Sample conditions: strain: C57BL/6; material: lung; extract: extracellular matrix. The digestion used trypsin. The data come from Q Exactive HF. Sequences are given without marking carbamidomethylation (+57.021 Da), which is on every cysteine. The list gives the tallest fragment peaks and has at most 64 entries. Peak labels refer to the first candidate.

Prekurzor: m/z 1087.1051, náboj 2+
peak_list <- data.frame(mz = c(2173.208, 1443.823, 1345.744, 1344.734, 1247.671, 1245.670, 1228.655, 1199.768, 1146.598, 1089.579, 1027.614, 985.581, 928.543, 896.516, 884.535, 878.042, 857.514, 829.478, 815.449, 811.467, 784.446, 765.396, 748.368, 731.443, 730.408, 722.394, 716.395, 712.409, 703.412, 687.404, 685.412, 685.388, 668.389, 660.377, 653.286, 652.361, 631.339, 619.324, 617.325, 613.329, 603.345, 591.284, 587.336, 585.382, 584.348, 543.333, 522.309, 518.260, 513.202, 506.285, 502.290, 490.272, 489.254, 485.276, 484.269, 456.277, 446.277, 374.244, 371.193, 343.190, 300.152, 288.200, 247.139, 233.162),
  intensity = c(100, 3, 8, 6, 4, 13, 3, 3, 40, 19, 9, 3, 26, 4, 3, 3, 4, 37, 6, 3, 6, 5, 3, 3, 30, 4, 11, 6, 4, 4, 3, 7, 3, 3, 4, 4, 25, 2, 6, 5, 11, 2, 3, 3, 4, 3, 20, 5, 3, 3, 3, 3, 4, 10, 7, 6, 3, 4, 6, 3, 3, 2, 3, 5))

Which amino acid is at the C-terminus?
R, that is, arginine.

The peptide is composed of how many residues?
It has 20 residues.

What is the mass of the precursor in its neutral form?
That works out to 2172.196 Da: (m/z − 1.00728) × 2.

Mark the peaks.
y2	288.200
y4	522.309
y6	765.396
y9	1089.579
y10	1146.598
y11	1245.670
y12	1344.734
y13	1443.823
y13²⁺	722.394
b4	371.193
b5	484.269
b6	631.339
b7	730.408
b8	829.478
b9	928.543
b10	1027.614
y6-NH3	748.368
y11-NH3	1228.655
b6-H2O	613.329
b7-H2O	712.409
b8-H2O	811.467
a5	456.277
a6	603.345
precursor	2173.208
int GIE	300.152
y12 M+1	1345.744

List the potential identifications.
* AGIEIFVVVVGPQVNEPHIR (confidence 99%)